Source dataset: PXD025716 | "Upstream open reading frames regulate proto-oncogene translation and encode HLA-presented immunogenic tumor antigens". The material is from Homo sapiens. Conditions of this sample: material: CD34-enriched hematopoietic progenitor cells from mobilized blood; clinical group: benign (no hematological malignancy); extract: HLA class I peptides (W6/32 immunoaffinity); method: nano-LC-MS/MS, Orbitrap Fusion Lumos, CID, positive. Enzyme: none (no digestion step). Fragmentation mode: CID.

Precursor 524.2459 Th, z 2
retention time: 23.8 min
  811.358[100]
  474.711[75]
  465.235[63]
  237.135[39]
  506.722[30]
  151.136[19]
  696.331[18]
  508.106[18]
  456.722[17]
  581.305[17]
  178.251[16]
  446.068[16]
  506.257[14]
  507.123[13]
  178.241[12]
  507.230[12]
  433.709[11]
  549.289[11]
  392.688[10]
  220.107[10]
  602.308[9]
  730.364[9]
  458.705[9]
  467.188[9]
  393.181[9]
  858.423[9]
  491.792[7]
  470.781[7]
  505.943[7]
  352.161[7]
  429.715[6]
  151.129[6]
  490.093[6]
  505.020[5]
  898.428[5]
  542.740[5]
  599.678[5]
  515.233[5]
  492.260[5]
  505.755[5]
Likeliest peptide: VHDDGRVSY
How sure: 99%
Mods: none
Formula: C44H66N14O16
Matched intensity: 42%
Cleavages seen: 5 of 8
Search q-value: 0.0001
Protein's organism: Homo sapiens
Neutral mass: 1046.477 Da
Fragment annotation:
b(2)	237.135
b(3)	352.161
b(8)(2+)	433.709
b(4)	467.188
y(8)(2+)	474.711
y(5)	581.305
y(6)	696.331
y(7)	811.358